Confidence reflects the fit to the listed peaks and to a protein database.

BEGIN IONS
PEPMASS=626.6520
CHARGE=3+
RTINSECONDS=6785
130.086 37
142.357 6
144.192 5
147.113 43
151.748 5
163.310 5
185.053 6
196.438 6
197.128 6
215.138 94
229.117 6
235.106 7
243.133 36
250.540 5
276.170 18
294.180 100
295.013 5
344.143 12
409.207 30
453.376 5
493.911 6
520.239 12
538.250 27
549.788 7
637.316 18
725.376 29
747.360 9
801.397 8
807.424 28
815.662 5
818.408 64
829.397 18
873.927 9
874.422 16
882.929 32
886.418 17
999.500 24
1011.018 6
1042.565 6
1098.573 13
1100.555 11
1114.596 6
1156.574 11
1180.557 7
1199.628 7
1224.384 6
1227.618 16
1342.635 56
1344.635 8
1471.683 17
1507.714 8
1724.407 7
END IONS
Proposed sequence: LEGELRNMQGLVEDFK
Confidence: very strong
Other candidates: none
PTMs: none | Precursor mass error: -0.6 ppm | Cleavages seen: 10 of 15 | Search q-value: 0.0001
Peak labels: 130.086 is y1-NH3; 147.113 is y1; 215.138 is a2; 229.117 is internal VE; 243.133 is b2; 276.170 is y2-H2O; 294.180 is y2; 344.143 is internal VED; 409.207 is y3; 520.239 is y4-H2O; 538.250 is y4; 637.316 is y5; 725.376 is y12++; 807.424 is y7; 818.408 is y14++; 873.927 is y15-H2O++; 874.422 is y15-NH3++; 882.929 is y15++; 1180.557 is y10

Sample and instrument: The specimen is from Sparus aurata. Sample conditions: material: skin mucus; treatment: hypoxia. Digestion protease: trypsin. The mass spectrometer was Q Exactive.